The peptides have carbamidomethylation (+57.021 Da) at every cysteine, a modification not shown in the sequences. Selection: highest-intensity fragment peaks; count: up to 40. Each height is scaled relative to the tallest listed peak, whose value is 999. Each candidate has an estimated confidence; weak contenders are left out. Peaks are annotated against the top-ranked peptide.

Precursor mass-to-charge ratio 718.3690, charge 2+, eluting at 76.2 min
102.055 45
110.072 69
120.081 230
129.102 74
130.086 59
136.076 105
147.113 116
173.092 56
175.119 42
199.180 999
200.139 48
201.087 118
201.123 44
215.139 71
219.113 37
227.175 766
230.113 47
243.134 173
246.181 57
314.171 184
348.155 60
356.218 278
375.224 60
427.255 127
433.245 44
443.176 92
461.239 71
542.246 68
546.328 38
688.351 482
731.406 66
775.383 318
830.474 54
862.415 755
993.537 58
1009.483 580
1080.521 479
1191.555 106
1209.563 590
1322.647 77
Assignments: y1 (147.11), y2 (246.18), y3 (375.22), y6 (688.35), y7 (775.38), y8 (862.42), y9 (1009.48), y10 (1080.52), y11 (1209.56), y12 (1322.65), b2 (227.18), b3 (356.22), b4 (427.26), y1-H2O (129.10), y1-NH3 (130.09), y11-H2O (1191.56), a2 (199.18), int(EA-CO) (173.09), int(EA) (201.09), int(LE-CO) (215.14), int(AF) (219.11), int(LE) (243.13), int(LEA) (314.17), int(EAF) (348.16), int(PSEE) (443.18), int(LEAF) (461.24), int(PSEEV) (542.25), imm E (102.06), imm F (120.08)
Call: ILEAFSSPSEEVK - 99%
Mass error: -0.5 ppm; Bonds covered: 10 of 12; Taxon: Homo sapiens; Neutral mass: 1434.723 Da

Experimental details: The sample was prepared from Homo sapiens. Recorded for this sample: material: saliva; clinical group: healthy; fraction: 7. Fragmentation mode: HCD.